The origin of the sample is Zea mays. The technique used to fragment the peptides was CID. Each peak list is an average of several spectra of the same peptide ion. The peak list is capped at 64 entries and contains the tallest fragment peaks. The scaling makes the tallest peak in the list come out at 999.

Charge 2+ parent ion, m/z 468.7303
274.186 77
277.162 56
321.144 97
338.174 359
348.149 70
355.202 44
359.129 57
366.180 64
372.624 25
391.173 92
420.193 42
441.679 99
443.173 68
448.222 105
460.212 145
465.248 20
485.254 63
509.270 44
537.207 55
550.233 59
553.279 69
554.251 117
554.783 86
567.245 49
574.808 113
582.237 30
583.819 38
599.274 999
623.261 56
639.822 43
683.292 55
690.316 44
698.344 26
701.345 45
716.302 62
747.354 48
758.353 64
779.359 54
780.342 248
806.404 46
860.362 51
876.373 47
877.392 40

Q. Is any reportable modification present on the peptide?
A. No modification to report.

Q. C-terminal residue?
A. R (arginine).

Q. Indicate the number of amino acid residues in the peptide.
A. 7 residues in total.

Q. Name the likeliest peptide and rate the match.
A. RPETDYR
Confidence: almost certain, 98%

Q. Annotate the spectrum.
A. [(338.174, "y2"), (554.251, "y4"), (683.292, "y5"), (780.342, "y6"), (599.274, "b5"), (582.237, "b5-NH3"), (355.202, "a3"), (460.212, "prec-NH3^2+"), (443.173, "internal-PETD")]

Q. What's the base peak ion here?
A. mz=599.274; ion=b5; description=the first 5 residues (RPETD), charge 1+

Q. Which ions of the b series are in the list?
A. b5.

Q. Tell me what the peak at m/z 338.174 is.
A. The peak at m/z 338.174 belongs to y2, i.e. the last 2 residues (YR), charge 1+.